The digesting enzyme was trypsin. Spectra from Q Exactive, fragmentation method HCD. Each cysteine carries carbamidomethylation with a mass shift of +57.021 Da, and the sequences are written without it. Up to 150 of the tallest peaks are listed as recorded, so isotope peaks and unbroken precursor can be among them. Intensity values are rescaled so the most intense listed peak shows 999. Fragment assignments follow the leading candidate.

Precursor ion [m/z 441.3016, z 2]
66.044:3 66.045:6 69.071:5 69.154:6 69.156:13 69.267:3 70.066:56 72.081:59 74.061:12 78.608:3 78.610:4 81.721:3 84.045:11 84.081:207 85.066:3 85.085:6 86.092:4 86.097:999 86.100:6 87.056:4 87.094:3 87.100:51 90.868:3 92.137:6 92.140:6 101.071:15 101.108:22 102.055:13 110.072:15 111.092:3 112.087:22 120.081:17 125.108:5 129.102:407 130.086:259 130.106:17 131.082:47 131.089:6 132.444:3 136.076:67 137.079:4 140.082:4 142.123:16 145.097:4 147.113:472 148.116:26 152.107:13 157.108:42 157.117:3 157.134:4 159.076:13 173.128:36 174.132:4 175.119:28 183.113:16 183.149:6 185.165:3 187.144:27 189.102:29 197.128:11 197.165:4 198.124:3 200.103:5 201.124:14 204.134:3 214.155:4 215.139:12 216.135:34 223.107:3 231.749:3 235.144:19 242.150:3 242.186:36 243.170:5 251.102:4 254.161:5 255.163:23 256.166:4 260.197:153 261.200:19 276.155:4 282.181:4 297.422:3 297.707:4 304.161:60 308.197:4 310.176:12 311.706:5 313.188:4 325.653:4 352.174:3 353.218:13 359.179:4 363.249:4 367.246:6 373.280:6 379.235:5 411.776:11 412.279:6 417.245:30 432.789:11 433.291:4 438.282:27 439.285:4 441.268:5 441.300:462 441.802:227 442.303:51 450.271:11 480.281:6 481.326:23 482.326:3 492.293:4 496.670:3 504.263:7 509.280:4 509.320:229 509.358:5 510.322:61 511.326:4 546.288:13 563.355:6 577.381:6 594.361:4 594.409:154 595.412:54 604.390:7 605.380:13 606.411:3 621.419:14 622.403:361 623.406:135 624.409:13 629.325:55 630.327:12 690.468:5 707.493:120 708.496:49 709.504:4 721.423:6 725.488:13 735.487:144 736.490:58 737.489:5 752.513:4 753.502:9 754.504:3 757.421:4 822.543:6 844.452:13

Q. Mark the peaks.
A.
86.097,Imm-L/I
147.113,y1
441.300,parent^2
129.102,y1-H2O
622.403,b6
130.086,y1-NH3
509.320,b5
441.802,parent^2 isotope
84.081,Imm-K-NH3
594.409,a6
260.197,y2
735.487,b7
623.406,b6 isotope
707.493,a7
510.322,b5 isotope
736.490,b7 isotope
70.066,Imm-P
595.412,a6 isotope
442.303,parent^2 2nd isotope
708.496,a7 isotope
242.186,y2-H2O
438.282,b4
148.116,y1 isotope
255.163,b5^2
481.326,a5
101.108,Imm-K
112.087,Imm-R-NH3
261.200,y2 isotope
130.106,y1-H2O isotope
725.488,y7
605.380,b6-NH3
624.409,b6 2nd isotope
353.218,PIAA internal
432.789,parent-NH3^2
604.390,b6-H2O
131.089,y1-NH3 isotope
367.246,b3
85.085,Imm-K-NH3 isotope
373.280,y3
737.489,b7 2nd isotope
254.161,b2
243.170,y2-NH3
311.706,b6^2
282.181,PIA internal
363.249,y7^2
492.293,b5-NH3
256.166,IAA internal
709.504,a7 2nd isotope
433.291,parent-NH3^2 isotope
511.326,b5 2nd isotope
439.285,b4 isotope
482.326,a5 isotope

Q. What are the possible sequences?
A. RPIAAILK [99%]

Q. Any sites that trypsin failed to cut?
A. No.

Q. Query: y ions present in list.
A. y1, y2, y3 and y7.